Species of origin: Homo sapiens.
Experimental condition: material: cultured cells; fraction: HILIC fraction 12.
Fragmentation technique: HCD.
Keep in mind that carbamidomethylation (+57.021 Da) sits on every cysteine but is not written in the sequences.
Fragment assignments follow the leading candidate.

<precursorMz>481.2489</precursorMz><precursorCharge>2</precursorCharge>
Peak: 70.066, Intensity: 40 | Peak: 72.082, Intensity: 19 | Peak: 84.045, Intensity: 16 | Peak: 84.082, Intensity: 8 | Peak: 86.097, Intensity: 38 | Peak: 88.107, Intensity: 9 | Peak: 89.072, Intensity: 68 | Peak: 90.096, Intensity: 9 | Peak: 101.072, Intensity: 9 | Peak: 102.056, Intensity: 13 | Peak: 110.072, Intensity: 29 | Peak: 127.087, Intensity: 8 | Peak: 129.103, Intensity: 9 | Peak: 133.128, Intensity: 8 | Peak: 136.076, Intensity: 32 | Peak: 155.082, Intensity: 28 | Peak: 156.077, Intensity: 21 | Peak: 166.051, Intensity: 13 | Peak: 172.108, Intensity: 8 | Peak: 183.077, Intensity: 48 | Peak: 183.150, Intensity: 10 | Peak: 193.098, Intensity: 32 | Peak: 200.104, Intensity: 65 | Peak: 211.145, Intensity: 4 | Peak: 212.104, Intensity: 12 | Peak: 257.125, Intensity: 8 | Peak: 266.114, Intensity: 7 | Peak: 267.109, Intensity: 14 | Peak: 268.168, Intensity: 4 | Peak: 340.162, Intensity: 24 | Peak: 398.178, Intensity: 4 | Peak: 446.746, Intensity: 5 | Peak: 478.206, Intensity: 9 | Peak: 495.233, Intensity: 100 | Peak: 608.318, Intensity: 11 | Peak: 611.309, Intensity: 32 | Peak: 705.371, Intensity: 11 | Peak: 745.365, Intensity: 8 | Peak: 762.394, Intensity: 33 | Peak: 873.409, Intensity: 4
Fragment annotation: 70.066 [imm P], 84.045 [imm Q-17], 86.097 [imm L/I], 101.072 [imm Q], 110.072 [imm H], 127.087 [internal-GP-28], 155.082 [internal-GP], 156.077 [y1], 172.108 [a2], 183.077 [b2-17], 183.150 [internal-PL-28], 200.104 [b2], 211.145 [internal-PL], 212.104 [internal-PN], 257.125 [b3], 267.109 [y2-17], 268.168 [internal-GPL], 340.162 [internal-PNQ], 398.178 [y3], 478.206 [y4-17], 495.233 [y4], 608.318 [y5], 705.371 [y6], 745.365 [y7-17], 762.394 [y7]
Proposed peptide: AQGPLPNQH
ID confidence: almost certain
Calculated monoisotopic mass: 960.4777 Da | Precursor mass error: +5.7 ppm | Backbone bonds with an ion: 6 of 8 | Protein: Angiomotin (AMOT, Q4VCS5) | Residues: 220-228 | Precursor neutral mass: 960.483 Da